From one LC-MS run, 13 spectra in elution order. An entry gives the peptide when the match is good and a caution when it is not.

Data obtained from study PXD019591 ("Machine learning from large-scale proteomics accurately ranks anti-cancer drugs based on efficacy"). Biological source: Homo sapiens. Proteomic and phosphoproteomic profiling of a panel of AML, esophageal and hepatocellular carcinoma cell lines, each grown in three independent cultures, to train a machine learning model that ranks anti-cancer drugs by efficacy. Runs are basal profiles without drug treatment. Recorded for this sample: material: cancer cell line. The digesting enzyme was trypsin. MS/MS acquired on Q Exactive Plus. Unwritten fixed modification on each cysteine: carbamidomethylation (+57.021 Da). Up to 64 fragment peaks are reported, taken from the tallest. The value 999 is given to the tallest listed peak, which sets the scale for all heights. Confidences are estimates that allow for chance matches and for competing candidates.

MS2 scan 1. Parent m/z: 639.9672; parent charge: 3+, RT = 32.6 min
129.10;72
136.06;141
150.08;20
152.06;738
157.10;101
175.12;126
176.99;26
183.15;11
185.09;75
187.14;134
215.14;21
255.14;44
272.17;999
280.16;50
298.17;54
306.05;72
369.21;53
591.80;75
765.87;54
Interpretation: SPLAMSHASGVKTS[Phospho]PDPR, uncertain, 55%; SPLAMSHASGVKT[Phospho]SPDPR, outside chance, 15%; SPLAMSHAS[Phospho]GVKTSPDPR, outside chance, 10%; SPLAMS[Phospho]HASGVKTSPDPR, outside chance, 10%
Too few site-determining ions to place the modification firmly.
Protein: Lysine-rich nucleolar protein 1 (KNOP1, Q1ED39); Residues: 119-136
Annotated peaks for the first candidate:
| m/z | ion |
|---|---|
| 272.17 | y2 |
| 175.12 | y1 |
| 157.10 | a2 |
| 185.09 | b2 |
| 298.17 | b3 |
| 369.21 | b4 |
| 280.16 | b3-H2O |
| 255.14 | y2-NH3 |

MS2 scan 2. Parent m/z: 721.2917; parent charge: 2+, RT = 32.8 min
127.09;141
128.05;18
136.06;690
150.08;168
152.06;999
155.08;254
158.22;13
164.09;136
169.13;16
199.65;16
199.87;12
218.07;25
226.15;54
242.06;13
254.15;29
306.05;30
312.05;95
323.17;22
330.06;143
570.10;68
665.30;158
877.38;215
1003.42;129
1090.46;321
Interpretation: GPVSGS[Phospho]PDSMNASR, probable, 90%
Modified residues: phosphorylation on S6; Mass error: -1.1 ppm; Explained intensity: 35%; Protein: Inhibitor of nuclear factor kappa-B kinase subunit beta (IKBKB, O14920); Residues: 667-680
Annotated peaks:
| m/z | ion |
|---|---|
| 1090.46 | y11-H3PO4 |
| 155.08 | b2 |
| 877.38 | y8 |
| 665.30 | y6 |
| 127.09 | a2 |
| 1003.42 | y10-H3PO4 |
| 226.15 | a3 |
| 254.15 | b3 |
| 323.17 | b4-H2O |

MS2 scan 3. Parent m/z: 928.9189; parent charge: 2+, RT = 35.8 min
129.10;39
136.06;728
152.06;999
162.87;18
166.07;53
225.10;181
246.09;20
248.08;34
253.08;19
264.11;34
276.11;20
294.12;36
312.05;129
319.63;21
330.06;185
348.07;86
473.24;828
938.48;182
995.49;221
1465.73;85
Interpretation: SHS[Phospho]QASLAGPGPVDPSNR, favoured, 75%; S[Phospho]HSQASLAGPGPVDPSNR, outside chance, 10%; SHSQAS[Phospho]LAGPGPVDPSNR, outside chance, 5%
Too few site-determining ions to place the modification firmly.
Protein: Cingulin (CGN, Q9P2M7); Residues: 135-152
Annotated peaks for the first candidate:
| m/z | ion |
|---|---|
| 473.24 | y4 |
| 995.49 | y10 |
| 225.10 | b2 |
| 1465.73 | y15 |
| 294.12 | b3-H3PO4 |

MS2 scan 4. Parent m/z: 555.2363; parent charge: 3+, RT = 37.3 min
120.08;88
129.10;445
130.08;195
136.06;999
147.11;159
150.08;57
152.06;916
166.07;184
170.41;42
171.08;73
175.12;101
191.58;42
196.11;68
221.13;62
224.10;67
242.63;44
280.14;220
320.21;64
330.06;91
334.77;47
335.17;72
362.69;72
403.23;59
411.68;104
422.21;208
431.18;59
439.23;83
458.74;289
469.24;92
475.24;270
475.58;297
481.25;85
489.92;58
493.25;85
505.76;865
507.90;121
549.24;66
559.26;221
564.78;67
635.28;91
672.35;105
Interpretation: TS[Phospho]PSKS[Phospho]PFLHSGMK, favoured, 80%; T[Phospho]SPSKS[Phospho]PFLHSGMK, outside chance, 10%
Too few site-determining ions to place the modification firmly.
Protein: AT-rich interactive domain-containing protein 1A (ARID1A, O14497); Residues: 1599-1612
Annotated peaks for the first candidate:
| m/z | ion |
|---|---|
| 129.10 | y1-H2O |
| 458.74 | y8^2 |
| 559.26 | y5 |
| 280.14 | y5^2 |
| 422.21 | y4 |
| 130.08 | y1-NH3 |
| 147.11 | y1 |
| 672.35 | y6 |
| 120.08 | imm F |
| 493.25 | y9-H3PO4^2 |
| 171.08 | b2-H3PO4 |
| 335.17 | y3 |

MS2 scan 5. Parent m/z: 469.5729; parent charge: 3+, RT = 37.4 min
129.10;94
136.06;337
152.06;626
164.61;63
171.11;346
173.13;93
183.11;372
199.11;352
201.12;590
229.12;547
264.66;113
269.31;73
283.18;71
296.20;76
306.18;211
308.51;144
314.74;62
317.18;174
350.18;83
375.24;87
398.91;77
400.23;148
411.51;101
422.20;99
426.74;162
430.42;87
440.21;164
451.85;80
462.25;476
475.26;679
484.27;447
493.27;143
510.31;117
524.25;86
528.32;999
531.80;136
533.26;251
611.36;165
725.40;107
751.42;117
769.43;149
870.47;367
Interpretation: LDIPTGTT[Phospho]PQRK, probable, 95%
Modified residues: phosphorylation on T8; Mass error: +0.2 ppm; Explained intensity: 50%; Protein: Kinesin-like protein KIF11 (KIF11, P52732); Residues: 919-930
Annotated peaks:
| m/z | ion |
|---|---|
| 528.32 | y4 |
| 201.12 | a2 |
| 229.12 | b2 |
| 484.27 | y9-H3PO4^2 |
| 870.47 | y8-H3PO4 |
| 199.11 | internal PT |
| 171.11 | internal PT-CO |
| 533.26 | y9^2 |
| 306.18 | y5-H3PO4^2 |
| 611.36 | y5-H3PO4 |
| 769.43 | y7-H3PO4 |
| 510.31 | y4-H2O |
| 264.66 | y4^2 |
| 129.10 | y1-H2O |
| 524.25 | y9-H2O^2 |

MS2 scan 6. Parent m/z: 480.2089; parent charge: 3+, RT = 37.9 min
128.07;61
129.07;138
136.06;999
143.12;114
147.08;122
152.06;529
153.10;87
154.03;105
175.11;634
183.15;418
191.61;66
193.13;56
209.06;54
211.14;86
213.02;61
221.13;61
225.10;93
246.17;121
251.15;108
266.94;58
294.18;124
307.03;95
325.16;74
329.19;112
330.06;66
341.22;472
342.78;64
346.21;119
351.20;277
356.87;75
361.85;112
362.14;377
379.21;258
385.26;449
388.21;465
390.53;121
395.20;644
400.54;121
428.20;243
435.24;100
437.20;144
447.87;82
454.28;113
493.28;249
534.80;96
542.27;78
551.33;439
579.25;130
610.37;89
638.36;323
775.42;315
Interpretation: SST[Phospho]PLHSPS[Phospho]PIR, uncertain, 45%; S[Phospho]STPLHSPS[Phospho]PIR, outside chance, 30%; SS[Phospho]TPLHSPS[Phospho]PIR, outside chance, 20%
Too few site-determining ions to place the modification firmly.
Protein: BAG family molecular chaperone regulator 3 (BAG3, O95817); Residues: 283-294
Annotated peaks for the first candidate:
| m/z | ion |
|---|---|
| 395.20 | b8-H3PO4^2 |
| 388.21 | y7-H3PO4^2 |
| 385.26 | y3 |
| 551.33 | y5-H3PO4 |
| 638.36 | y6-H3PO4 |
| 775.42 | y7-H3PO4 |
| 493.28 | y9-H3PO4^2 |
| 428.20 | y7-H2O^2 |
| 437.20 | y7^2 |
| 147.08 | a2 |
| 454.28 | y4-H3PO4 |
| 361.85 | y9^3 |
| 435.24 | internal PLHS |
| 542.27 | y9^2 |
| 325.16 | y5^2 |
| 193.13 | y3^2 |

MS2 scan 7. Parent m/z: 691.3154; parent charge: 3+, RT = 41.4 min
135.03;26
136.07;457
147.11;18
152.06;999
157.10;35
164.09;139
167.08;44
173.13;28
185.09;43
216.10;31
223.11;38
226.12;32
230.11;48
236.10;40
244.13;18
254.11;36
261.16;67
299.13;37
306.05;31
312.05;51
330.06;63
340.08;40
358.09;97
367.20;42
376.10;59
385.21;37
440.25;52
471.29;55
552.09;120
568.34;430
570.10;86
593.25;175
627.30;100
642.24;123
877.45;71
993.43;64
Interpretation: QTSIQSPSSYGNSS[Phospho]PPLNK, uncertain, 55%; QTSIQSPSSYGNS[Phospho]SPPLNK, outside chance, 20%; QTSIQS[Phospho]PSSYGNSSPPLNK, outside chance, 10%
Too few site-determining ions to place the modification firmly.
Protein: Tumor protein 63 (TP63, Q9H3D4); Residues: 450-468
Annotated peaks for the first candidate:
| m/z | ion |
|---|---|
| 568.34 | y5 |
| 627.30 | b6-H2O |
| 261.16 | y2 |
| 993.43 | y9 |
| 471.29 | y4 |
| 230.11 | b2 |
| 299.13 | b3-H2O |
| 244.13 | y2-NH3 |
| 147.11 | y1 |

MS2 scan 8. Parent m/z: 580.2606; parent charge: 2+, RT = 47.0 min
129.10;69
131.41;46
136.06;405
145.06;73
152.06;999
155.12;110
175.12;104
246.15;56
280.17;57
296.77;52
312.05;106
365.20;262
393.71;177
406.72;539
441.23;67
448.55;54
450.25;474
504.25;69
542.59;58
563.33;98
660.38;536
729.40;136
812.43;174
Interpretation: SGSTS[Phospho]PLGFAR, secure, 99%
Modified residues: phosphorylation on S5; Mass error: -0.4 ppm; Explained intensity: 37%; Protein: Serine/threonine-protein kinase ULK1 (ULK1, O75385); Residues: 465-475
Annotated peaks:
| m/z | ion |
|---|---|
| 660.38 | y6 |
| 450.25 | y4 |
| 365.20 | y7-H3PO4^2 |
| 729.40 | y7-H3PO4 |
| 175.12 | y1 |
| 563.33 | y5 |
| 145.06 | b2 |
| 246.15 | y2 |

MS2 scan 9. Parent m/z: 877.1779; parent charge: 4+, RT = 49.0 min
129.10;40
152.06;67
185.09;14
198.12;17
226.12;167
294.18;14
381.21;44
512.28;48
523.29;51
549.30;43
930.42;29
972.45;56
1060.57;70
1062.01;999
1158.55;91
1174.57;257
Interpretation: AKTQT[Phospho]PPVSPAPQPTEERLPSSPVYEDAASFK, uncertain, 40%; AKTQTPPVS[Phospho]PAPQPTEERLPSSPVYEDAASFK, outside chance, 10%; AKT[Phospho]QTPPVSPAPQPTEERLPSSPVYEDAASFK, outside chance, 5%
Too few site-determining ions to place the modification firmly.
Annotated peaks for the first candidate:
| m/z | ion |
|---|---|
| 1062.01 | y19^2 |
| 1174.57 | y21^2 |
| 226.12 | internal PQ |
| 1158.55 | b11 |
| 1060.57 | b11-H3PO4 |
| 972.45 | b9-H2O |
| 523.29 | y5 |
| 512.28 | b5-H3PO4 |
| 381.21 | y3 |
| 549.30 | internal PPVSPA |
| 129.10 | y1-H2O |
| 930.42 | y8 |
| 198.12 | internal PQ-CO |
| 185.09 | internal SP |
| 294.18 | y2 |

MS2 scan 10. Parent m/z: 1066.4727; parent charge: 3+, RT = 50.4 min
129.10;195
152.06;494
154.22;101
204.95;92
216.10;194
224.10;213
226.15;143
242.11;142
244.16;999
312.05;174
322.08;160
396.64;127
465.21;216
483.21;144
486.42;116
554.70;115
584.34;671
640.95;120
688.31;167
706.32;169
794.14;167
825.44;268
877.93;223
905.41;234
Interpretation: unknown

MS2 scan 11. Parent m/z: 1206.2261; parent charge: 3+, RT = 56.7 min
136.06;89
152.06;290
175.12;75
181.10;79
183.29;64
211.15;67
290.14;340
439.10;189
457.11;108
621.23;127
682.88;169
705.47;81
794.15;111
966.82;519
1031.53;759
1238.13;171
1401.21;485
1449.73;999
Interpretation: TAS[Phospho]T[Phospho]PTPPQTGGGLEPQANGETPQVAVIVRPDDR, outside chance, 20%; TAST[Phospho]PT[Phospho]PPQTGGGLEPQANGETPQVAVIVRPDDR, outside chance, 15%; T[Phospho]AST[Phospho]PTPPQTGGGLEPQANGETPQVAVIVRPDDR, outside chance, 10%; TAS[Phospho]TPT[Phospho]PPQTGGGLEPQANGETPQVAVIVRPDDR, outside chance, 5%
Too few site-determining ions to place the modification firmly.
Annotated peaks for the first candidate:
| m/z | ion |
|---|---|
| 1449.73 | y28^2 |
| 1031.53 | y19^2 |
| 1401.21 | y27^2 |
| 290.14 | y2 |
| 1238.13 | y24^2 |
| 682.88 | y12^2 |
| 621.23 | b6-H3PO4 |
| 175.12 | y1 |

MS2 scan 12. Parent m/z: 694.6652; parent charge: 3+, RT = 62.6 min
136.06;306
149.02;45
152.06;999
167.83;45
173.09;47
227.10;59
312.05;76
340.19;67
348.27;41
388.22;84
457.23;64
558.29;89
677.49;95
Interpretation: IPEISIQDMTAQVTS[Phospho]PSGK, uncertain, 55%
Annotated peaks:
| m/z | ion |
|---|---|
| 558.29 | y6-H3PO4 |
| 388.22 | y4 |
| 340.19 | b3 |
| 457.23 | y5-H3PO4 |

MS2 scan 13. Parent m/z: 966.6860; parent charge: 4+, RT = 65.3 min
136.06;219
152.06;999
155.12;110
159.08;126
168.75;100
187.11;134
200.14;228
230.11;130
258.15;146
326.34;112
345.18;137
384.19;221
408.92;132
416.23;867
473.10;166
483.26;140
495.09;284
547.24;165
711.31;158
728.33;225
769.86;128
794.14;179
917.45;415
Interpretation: SAVSPSTFNTSIPTNAVSVVSSVDSAQASDMGGES[Phospho]PGSR, uncertain, 60%
Annotated peaks:
| m/z | ion |
|---|---|
| 416.23 | y4 |
| 728.33 | y8-H3PO4 |
| 384.19 | internal PTNA |
| 258.15 | b3 |
| 483.26 | internal PTNAV |
| 345.18 | b4 |
| 159.08 | b2 |